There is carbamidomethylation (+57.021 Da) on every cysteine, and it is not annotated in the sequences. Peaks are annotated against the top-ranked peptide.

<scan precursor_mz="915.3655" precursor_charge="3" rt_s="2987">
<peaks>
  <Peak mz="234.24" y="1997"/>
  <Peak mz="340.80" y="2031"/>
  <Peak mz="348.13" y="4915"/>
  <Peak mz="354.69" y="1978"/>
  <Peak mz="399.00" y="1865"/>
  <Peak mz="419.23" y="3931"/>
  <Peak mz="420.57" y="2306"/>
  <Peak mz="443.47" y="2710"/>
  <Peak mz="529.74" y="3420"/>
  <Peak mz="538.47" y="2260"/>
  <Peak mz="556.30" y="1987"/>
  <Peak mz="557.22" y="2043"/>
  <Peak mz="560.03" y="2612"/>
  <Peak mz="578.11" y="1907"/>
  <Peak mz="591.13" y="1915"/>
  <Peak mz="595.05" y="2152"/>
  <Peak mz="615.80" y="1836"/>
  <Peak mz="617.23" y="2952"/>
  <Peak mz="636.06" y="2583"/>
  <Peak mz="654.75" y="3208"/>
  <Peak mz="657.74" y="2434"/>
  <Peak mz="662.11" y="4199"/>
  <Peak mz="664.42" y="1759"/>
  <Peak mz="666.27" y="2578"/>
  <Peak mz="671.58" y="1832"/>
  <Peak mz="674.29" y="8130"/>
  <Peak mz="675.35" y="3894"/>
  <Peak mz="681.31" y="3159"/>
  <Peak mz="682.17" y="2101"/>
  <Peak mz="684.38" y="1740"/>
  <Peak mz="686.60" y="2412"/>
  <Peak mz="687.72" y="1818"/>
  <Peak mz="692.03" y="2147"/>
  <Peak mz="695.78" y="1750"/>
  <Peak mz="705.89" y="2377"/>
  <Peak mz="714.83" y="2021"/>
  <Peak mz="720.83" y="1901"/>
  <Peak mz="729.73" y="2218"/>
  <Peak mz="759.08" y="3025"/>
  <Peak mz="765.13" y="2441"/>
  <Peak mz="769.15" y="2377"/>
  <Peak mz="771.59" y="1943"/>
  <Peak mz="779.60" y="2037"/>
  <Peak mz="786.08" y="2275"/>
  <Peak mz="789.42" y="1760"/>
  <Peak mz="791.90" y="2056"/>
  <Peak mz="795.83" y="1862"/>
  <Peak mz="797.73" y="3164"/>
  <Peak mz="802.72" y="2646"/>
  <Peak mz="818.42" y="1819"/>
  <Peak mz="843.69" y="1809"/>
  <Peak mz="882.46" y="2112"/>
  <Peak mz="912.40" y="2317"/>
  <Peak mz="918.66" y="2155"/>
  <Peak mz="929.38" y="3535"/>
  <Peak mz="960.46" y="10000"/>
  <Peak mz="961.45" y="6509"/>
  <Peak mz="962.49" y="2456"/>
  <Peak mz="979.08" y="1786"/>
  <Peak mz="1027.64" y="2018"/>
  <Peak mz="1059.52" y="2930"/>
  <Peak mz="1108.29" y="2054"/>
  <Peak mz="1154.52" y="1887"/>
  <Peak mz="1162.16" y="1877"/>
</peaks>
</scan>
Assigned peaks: 234.24 is y2+ +SK; 348.13 is y3+ +N; 419.23 is y4+ +A; 617.23 is y6+ +PT; 674.29 is y7+ +G; 789.42 is y8+ +D; 960.46 is y10+ +GN; 1059.52 is y11+ +V; 595.05 is y12++ +E; 912.40 is b7+; 729.73 is b13-H3PO4++; 1154.52 is b21-H2O++; 843.69 is b14++ or b15-H3PO4++; 929.38 is b8-H3PO4+ or b17-H3PO4++; 675.35 is y7+ iso1; 961.45 is y10+ iso1
Peptide: RKS(ph)DDDDDGNDNEEVGNDGPTANSK [99%]
Chemical formula: C101H159N34O54P | Calculated mass: 2743.0478 Da | Precursor error: +9.8 ppm | Bonds covered: 10 of 24 | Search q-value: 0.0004 | Neutral mass: 2743.075 Da | Order not fixed by the main ion series: R1-D7, D8-E13, G16-N17, P20-T21, S24-K25

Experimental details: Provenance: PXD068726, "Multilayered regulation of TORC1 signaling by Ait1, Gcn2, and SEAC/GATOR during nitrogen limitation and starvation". The origin of the sample is Saccharomyces cerevisiae. Cleaved with trypsin. Instrument for these spectra: Orbitrap Fusion Lumos. The fragment scans are low resolution (about ±0.5 m/z).